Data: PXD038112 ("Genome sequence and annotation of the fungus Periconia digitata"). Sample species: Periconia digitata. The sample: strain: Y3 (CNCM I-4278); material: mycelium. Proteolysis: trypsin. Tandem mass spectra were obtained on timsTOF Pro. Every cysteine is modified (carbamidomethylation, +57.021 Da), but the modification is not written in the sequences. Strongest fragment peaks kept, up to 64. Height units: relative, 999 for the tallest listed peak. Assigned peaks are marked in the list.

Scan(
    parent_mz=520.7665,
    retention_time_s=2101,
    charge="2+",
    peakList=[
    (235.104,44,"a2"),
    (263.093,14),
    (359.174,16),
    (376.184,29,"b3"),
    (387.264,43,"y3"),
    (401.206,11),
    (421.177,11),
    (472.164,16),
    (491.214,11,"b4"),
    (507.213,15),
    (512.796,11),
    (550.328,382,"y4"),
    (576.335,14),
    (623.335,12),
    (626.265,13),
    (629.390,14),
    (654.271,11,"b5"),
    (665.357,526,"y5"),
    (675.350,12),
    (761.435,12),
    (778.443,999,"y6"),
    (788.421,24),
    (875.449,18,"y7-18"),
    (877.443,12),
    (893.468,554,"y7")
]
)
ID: FDLDYLVR
Confidence in the match: near certain, 99%
Not ruled out: nothing close
Modified residues: none
Molecular formula: C49H73N11O14
Calculated monoisotopic mass: 1039.5338 Da
Error: -14.8 ppm
Bond coverage: 5 of 7
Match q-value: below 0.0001
Species: Periconia digitata
Measured neutral mass: 1039.518 Da
Stretches of unproven order: L6-R8